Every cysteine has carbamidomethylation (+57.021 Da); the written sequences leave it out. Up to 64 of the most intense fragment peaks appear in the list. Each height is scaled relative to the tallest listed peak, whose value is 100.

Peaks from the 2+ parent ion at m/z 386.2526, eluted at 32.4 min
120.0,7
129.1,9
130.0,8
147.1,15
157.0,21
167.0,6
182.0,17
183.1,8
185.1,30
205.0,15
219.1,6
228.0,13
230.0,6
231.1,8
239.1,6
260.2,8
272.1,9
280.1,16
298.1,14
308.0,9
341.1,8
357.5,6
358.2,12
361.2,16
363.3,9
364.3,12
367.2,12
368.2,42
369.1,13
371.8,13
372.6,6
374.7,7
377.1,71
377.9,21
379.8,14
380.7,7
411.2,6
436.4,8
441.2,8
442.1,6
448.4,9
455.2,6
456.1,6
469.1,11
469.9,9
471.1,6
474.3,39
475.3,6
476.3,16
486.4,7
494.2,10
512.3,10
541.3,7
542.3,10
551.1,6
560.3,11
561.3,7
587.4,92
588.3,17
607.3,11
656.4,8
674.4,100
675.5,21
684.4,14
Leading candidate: PSIITLK
Match confidence: confident, 99%
PTMs: none | Bond coverage: 6 of 6 | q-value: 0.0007 | Observed mass: 770.491 Da | Cleavage: one end was not made by the enzyme | Order not shown by the fragments: none
Assigned peaks: 129.1 is y1-H2O | 147.1 is y1 | 157.0 is a2 | 167.0 is b2-H2O | 185.1 is b2 | 260.2 is y2 | 280.1 is b3-H2O | 298.1 is b3 | 361.2 is y3 | 377.1 is parent-H2O 2+ | 411.2 is b4 | 474.3 is y4 | 475.3 is y4 iso1 | 494.2 is b5-H2O | 512.3 is b5 | 587.4 is y5 | 588.3 is y5 iso1 | 607.3 is b6-H2O | 656.4 is y6-H2O | 674.4 is y6 | 675.5 is y6 iso1

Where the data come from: Experimental condition: run type: standard; material: synthetic tryptic peptide pool. Measured on Orbitrap Fusion ETD (CID). Low-resolution MS/MS; allow 0.5 m/z on fragment masses. Material: synthetic peptides.